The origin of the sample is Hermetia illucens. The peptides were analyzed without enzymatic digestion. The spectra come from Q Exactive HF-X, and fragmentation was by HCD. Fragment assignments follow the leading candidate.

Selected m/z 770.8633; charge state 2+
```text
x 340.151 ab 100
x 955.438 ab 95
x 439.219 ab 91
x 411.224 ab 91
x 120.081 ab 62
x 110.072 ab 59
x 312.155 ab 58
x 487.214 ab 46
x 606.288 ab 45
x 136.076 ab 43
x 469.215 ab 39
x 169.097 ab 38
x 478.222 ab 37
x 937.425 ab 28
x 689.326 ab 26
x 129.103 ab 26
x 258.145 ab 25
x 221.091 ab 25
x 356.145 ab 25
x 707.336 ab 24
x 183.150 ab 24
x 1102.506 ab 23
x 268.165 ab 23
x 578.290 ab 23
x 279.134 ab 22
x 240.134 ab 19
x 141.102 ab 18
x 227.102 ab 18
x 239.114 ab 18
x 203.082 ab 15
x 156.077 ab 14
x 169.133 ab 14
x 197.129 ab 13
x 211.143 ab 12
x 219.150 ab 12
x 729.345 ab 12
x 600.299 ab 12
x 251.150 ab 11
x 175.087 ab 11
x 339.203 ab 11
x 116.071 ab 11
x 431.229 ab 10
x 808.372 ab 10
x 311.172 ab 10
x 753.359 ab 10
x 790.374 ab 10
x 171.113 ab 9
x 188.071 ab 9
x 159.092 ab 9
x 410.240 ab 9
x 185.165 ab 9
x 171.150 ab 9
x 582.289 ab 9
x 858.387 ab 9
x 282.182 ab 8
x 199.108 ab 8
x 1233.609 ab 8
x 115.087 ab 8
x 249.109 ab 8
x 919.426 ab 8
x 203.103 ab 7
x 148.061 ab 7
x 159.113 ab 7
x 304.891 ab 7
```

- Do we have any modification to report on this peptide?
  Yes, the peptide bears cyclisation to pyroglutamate on the N-terminus.

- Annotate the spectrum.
  y(1) +E	148.061
y(2) +T	249.109
y(4) +HT	487.214
y(5) +L	600.299
y(6) +E	729.345
y(7) +E	858.387
y(8) +P	955.438
y(8)++	478.222
y(9) +F	1102.506
b(3) +[-17.0265]-QDI	340.151
b(4) +V	439.219
y(5)-H2O	582.289
y(8)-H2O	937.425
y(8)-H2O++	469.215
a(3)	312.155
a(4)	411.224
int(PE-CO)	199.108
int(TT)	203.103
int(PE)	227.102
int(HT)	239.114
int(LH)	251.150
int(PEE)	356.145
int(PEELH)	606.288
int(PEELHT)	707.336
immonium H	110.072
immonium F	120.081

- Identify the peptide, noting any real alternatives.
  [-17.0265]-QDIVFPEELHTTE
P(correct): 0.99